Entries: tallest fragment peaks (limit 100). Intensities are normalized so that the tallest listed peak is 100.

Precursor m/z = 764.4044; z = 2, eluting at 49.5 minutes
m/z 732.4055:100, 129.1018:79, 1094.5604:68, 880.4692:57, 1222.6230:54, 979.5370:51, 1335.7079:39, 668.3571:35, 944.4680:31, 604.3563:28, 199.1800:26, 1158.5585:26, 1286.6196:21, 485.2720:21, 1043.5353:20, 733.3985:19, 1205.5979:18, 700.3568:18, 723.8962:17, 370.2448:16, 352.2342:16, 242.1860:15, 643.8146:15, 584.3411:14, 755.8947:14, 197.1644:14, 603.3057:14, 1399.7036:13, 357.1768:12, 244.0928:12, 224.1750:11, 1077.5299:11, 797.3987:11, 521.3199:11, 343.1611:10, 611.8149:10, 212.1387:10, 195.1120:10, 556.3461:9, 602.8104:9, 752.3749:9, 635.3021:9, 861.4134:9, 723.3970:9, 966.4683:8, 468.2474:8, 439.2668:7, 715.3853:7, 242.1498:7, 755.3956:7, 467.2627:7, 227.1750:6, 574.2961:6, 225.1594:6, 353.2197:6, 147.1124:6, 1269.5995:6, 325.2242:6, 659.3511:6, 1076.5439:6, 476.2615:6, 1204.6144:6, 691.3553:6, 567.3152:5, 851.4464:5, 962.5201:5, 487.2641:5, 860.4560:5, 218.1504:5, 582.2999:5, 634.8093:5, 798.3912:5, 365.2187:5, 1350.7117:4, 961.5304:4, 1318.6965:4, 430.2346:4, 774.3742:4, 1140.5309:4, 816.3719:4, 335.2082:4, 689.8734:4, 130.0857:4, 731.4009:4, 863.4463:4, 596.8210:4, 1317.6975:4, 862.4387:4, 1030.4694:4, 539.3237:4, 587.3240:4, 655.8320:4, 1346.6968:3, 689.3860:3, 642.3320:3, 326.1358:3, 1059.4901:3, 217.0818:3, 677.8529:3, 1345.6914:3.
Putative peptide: KLQDVFEM[Oxidation]RFAK
Confidence: secure
Chemical formula: C69H110N18O19S; Theoretical neutral mass: 1526.7915 Da; Precursor error: +1.8 ppm; Share of listed intensity explained: 73%; Residues the ladder does not order: none
Peaks accounted for: 147.1124 (y1), 218.1504 (y2), 365.2187 (y3), 521.3199 (y4), 668.3571 (y5), 797.3987 (y6), 944.4680 (y7), 1043.5353 (y8), 1158.5585 (y9), 1286.6196 (y10), 643.8146 (y10++), 1399.7036 (y11), 700.3568 (y11++), 242.1860 (b2), 370.2448 (b3), 485.2720 (b4), 584.3411 (b5), 860.4560 (b7), 582.2999 (b9++), 655.8320 (b10++), 691.3553 (b11++), 129.1018 (y1-H2O), 130.0857 (y1-NH3), 604.3563 (y5-CH4SO), 733.3985 (y6-CH4SO), 880.4692 (y7-CH4SO), 979.5370 (y8-CH4SO), 1094.5604 (y9-CH4SO), 1222.6230 (y10-CH4SO), 1269.5995 (y10-NH3), 611.8149 (y10-CH4SO++), 634.8093 (y10-H2O++), 635.3021 (y10-NH3++), 1335.7079 (y11-CH4SO), 224.1750 (b2-H2O), 225.1594 (b2-NH3), 352.2342 (b3-H2O), 353.2197 (b3-NH3), 467.2627 (b4-H2O), 468.2474 (b4-NH3), 567.3152 (b5-NH3), 1317.6975 (b11-CH4SO), 556.3461 (a5), 732.4055 (precursor-CH4SO++), 755.3956 (precursor-H2O++), 755.8947 (precursor-NH3++), 343.1611 (int(QDV)), 357.1768 (int(LQD)), 1318.6965 (b11-CH4SO isotope)

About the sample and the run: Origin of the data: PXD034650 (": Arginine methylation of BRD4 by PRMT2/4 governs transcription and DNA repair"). Material from Homo sapiens was analysed. The sample: strain: HEK293T; material: Myc-BRD4 immunoprecipitate gel band; genotype: overexpression of Myc-BRD4. Proteolysis was carried out with trypsin. MS/MS on Orbitrap Fusion Lumos, fragmentation by HCD.